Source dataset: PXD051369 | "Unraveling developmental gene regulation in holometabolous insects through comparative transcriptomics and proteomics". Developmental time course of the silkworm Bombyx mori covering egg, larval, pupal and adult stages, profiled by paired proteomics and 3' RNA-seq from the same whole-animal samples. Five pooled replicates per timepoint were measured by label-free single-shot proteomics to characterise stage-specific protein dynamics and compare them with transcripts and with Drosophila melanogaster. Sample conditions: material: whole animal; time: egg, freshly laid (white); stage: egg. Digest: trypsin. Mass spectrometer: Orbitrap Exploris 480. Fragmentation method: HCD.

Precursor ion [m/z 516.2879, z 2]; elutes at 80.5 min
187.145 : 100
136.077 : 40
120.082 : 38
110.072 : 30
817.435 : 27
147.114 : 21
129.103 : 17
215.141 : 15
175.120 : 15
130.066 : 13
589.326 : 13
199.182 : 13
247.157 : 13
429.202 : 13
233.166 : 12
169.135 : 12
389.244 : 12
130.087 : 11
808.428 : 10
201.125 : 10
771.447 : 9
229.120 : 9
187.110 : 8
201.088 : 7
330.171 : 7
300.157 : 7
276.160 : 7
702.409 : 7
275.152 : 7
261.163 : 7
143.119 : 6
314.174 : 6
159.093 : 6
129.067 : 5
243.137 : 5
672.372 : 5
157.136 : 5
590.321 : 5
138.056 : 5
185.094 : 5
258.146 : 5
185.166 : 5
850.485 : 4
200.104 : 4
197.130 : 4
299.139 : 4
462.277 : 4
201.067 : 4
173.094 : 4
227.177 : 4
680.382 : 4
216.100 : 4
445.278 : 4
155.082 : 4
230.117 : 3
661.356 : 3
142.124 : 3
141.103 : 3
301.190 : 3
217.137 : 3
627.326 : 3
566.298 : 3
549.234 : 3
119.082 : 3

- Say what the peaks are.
  129.10: y1-18; 130.09: y1-17; 147.11: y1; 187.15: a2; 197.13: b2-18; 215.14: b2; 258.15: y2-18; 276.16: y2; 300.16: int(DIA); 314.17: int(IAE); 330.17: b3; 389.24: y3; 429.20: int(DIAE); 589.33: y5; 702.41: y6; 817.44: y7

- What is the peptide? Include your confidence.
  TLDIAELEK
Confidence: 0.99

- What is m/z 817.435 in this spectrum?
  m/z 817.435 is due to y7, that is, the last 7 residues (DIAELEK), charge 1+.

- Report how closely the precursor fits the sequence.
  Theoretical m/z = 516.2846, thus error = +6.4 ppm.

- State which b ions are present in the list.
  b2 and b3.

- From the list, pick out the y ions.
  y1, y2, y3, y5, y6 and y7.